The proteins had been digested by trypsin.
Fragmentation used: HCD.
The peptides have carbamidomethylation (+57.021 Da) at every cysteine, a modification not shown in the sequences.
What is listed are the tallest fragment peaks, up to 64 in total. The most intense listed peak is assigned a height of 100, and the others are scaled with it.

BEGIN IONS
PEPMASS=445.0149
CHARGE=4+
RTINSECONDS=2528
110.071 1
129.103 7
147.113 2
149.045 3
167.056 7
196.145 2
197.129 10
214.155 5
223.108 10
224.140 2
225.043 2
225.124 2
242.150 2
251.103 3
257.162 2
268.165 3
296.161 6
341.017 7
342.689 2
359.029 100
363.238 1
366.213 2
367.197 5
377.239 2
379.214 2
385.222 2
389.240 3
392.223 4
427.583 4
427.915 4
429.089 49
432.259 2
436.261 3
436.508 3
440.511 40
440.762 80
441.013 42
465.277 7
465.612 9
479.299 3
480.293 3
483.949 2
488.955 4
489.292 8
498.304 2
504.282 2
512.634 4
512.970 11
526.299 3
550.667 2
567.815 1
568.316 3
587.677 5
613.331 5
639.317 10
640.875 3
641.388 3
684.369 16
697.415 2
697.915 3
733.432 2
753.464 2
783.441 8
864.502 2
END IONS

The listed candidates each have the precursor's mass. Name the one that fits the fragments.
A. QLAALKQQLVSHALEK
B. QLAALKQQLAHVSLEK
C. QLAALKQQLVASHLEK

The peptide is QLAALKQQLVASHLEK (C).

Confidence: 99%
Peak annotations:
110.071 H immonium
129.103 y1-H2O+
147.113 y1+
214.155 a2+
224.140 b2-H2O+
225.124 b2-NH3+
242.150 b2+
257.162 internal KQ
296.161 b3-NH3+
342.689 y6++
366.213 b4-H2O+
367.197 b4-NH3+
377.239 b7++
385.222 internal KQQ
389.240 y3+
392.223 y7++
427.583 y11+++
427.915 y11+++ isotope
432.259 b8-H2O++
440.511 precursor-H2O++++
440.762 precursor-NH3++++
441.013 precursor-NH3++++ isotope
465.277 y12+++
465.612 y12+++ isotope
479.299 b5-H2O+
488.955 y13+++
489.292 b9-NH3++
498.304 internal LKQQ
504.282 y9-NH3++
512.634 y14+++
526.299 y4+
567.815 y10-H2O++
568.316 y10-NH3++
613.331 y5+
640.875 y11++
684.369 y6+
697.415 y12++
697.915 y12++ isotope
753.464 b7+
783.441 y7+
864.502 b8-NH3+